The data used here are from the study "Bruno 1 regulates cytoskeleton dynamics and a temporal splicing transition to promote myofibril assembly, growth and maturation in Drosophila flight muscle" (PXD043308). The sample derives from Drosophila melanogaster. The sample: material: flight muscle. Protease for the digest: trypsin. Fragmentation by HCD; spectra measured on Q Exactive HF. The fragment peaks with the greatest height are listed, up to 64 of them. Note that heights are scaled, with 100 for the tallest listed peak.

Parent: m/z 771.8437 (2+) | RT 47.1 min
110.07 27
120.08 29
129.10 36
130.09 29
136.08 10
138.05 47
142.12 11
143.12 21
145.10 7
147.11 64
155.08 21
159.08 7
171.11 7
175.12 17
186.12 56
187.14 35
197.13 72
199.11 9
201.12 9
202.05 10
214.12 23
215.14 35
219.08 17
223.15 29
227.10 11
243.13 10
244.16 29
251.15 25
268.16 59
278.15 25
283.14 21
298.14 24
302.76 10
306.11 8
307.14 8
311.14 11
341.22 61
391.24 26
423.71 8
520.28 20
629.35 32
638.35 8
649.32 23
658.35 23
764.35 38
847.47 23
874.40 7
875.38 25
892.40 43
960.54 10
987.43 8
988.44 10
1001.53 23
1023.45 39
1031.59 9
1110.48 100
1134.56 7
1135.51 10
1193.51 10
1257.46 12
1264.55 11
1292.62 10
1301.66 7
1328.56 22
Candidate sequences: {"LTAM[Oxidation]SMQDEELMK": "99%"}
Modifications: oxidation on M4
Elemental formula: C62H107N15O24S3
Calculated mass: 1541.6776 Da
Backbone bonds with an ion: 10 of 12
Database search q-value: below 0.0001
From protein: Mitochondrial import inner membrane translocase subunit Tim10 (Tim10, Q9W2D6)
Residues: 76-88
Protein's organism: Drosophila melanogaster
Observed mass: 1541.673 Da
Residues the ladder does not order: L1-T2, A3-M4
Ions assigned:
110.07 27 ?
120.08 29 ?
129.10 36 y1-H2O
130.09 29 y1-NH3
136.08 10 ?
138.05 47 ?
142.12 11 ?
143.12 21 ?
145.10 7 ?
147.11 64 y1
155.08 21 ?
159.08 7 ?
171.11 7 ?
175.12 17 ?
186.12 56 ?
187.14 35 a2
197.13 72 b2-H2O
199.11 9 ?
201.12 9 ?
202.05 10 ?
214.12 23 ?
215.14 35 b2
219.08 17 internal AM[Oxidation]
223.15 29 ?
227.10 11 ?
243.13 10 internal EL
244.16 29 ?
251.15 25 ?
268.16 59 b3-H2O
278.15 25 y2
283.14 21 ?
298.14 24 ?
302.76 10 ?
306.11 8 internal AM[Oxidation]S
307.14 8 ?
311.14 11 ?
341.22 61 ?
391.24 26 y3
423.71 8 ?
520.28 20 y4
629.35 32 ?
638.35 8 ?
649.32 23 y5
658.35 23 ?
764.35 38 y6
847.47 23 ?
874.40 7 y7-H2O
875.38 25 y7-NH3
892.40 43 y7
960.54 10 ?
987.43 8 ?
988.44 10 ?
1001.53 23 ?
1023.45 39 y8
1031.59 9 ?
1110.48 100 y9
1134.56 7 ?
1135.51 10 ?
1193.51 10 y10-CH4SO
1257.46 12 ?
1264.55 11 y11-CH4SO
1292.62 10 ?
1301.66 7 ?
1328.56 22 y11